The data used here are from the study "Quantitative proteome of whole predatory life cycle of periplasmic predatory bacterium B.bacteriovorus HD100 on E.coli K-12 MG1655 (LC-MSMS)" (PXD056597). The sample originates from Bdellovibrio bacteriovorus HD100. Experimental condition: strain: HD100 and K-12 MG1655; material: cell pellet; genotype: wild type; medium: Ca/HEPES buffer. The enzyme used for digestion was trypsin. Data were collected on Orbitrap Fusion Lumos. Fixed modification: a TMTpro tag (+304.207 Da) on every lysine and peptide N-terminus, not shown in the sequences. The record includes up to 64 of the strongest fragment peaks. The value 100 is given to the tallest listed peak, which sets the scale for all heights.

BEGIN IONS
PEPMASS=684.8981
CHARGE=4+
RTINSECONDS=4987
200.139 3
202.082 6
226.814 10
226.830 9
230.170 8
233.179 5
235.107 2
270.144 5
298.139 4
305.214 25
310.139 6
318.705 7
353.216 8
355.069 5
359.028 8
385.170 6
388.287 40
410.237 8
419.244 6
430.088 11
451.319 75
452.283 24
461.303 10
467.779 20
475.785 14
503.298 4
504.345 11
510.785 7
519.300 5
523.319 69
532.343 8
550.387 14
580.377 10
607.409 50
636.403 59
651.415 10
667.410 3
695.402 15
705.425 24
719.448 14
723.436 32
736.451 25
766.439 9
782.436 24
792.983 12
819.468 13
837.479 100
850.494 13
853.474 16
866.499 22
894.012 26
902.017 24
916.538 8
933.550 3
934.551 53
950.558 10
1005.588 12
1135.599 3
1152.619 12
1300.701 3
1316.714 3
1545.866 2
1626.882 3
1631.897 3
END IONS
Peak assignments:
451.319	y1+
550.387	y2+
607.409	y3+
736.451	y4+
934.551	y6+
467.779	y6++
1005.588	y7+
503.298	y7++
719.448	y8++
792.983	y9++
850.494	y10++
894.012	y11++
452.283	b1+
523.319	b2+
636.403	b3+
723.436	b4+
837.479	b5+
950.558	b6+
1152.619	b8+
866.499	b10++
902.017	b11++
916.538	y6-H2O+
705.425	b4-H2O+
819.468	b5-H2O+
1135.599	b8-NH3+
202.082	internal SN
270.144	internal APT
385.170	internal PTEG
504.345	internal KA
580.377	internal FK
651.415	internal FKA
695.402	internal DFK
766.439	internal DFKA
782.436	internal SDFK
305.214	cleaved tag
ID: FALSNLSDFKAPTEGVK
Conf.: 99%
Chemical formula: C107[13C]21H205N23[15N]6O35; Theoretical neutral mass: 2735.5680 Da; Protein: Valine--tRNA ligase (valS, Q6MQK8); Residues: 587-603